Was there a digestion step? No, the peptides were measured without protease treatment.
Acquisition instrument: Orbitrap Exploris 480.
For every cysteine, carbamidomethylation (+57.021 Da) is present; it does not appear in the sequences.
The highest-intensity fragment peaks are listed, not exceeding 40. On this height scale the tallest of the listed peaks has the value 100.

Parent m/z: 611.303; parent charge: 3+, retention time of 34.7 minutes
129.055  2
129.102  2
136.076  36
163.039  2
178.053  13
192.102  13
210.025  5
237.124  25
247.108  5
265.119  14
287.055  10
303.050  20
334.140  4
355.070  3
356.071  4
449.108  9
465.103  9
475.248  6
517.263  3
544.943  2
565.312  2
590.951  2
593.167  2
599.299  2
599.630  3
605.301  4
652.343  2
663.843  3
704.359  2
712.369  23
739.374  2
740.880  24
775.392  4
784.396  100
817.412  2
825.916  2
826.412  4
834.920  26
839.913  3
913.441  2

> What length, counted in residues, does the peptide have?
Length: 18 residues.

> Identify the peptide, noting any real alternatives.
YTSGPGSRISSSSFSRVG [near certain, 99%]

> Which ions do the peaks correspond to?
565.312,y(5)
652.343,y(6)
739.374,y(7)
826.412,y(8)
913.441,y(9)
663.843,y(13)++
712.369,y(14)++
740.880,y(15)++
784.396,y(16)++
834.920,y(17)++
265.119,b(2)
775.392,y(16)-H2O++
825.916,y(17)-H2O++
247.108,b(2)-H2O
334.140,b(3)-H2O
237.124,a(2)
605.301,precursor-H2O+++
136.076,immonium Y

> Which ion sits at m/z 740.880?
m/z 740.880, ion y(15)++, the last 15 residues (GPGSRISSSSFSRVG), charge 2+.